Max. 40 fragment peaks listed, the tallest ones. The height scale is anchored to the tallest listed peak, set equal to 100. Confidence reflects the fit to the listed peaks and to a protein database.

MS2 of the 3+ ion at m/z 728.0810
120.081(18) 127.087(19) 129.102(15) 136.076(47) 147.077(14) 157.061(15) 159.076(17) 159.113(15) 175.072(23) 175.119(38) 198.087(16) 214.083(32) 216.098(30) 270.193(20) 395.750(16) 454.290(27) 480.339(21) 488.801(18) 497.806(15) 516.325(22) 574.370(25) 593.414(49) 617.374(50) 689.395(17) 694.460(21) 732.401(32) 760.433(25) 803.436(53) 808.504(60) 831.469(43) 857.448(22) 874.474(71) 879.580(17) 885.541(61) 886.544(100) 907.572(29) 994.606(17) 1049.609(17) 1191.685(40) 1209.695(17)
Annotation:
175.119  y1
516.325  y4
617.374  y5
732.401  y6
803.436  y7
874.474  y8
270.193  b2
593.414  b5
694.460  b6
808.504  b7
907.572  b8
454.290  b8++
994.606  b9
497.806  b9++
1209.695  b12
857.448  y8-NH3
127.087  b2-NH3++
395.750  b7-H2O++
488.801  b9-H2O++
1191.685  b12-H2O
879.580  a8
159.076  internal-SA
198.087  internal-TN-H2O
216.098  internal-TN
Leading candidate: RIPLITNVSAGSVAADTGK(carb)LR
ID confidence: 90%
PTMs: carbamylation on K19
Molecular formula: C93H164N30O30
Intensity explained: 59%
Neutral mass: 2181.221 Da

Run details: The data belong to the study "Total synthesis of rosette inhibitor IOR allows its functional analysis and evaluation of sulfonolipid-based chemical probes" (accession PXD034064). For digestion, trypsin was used.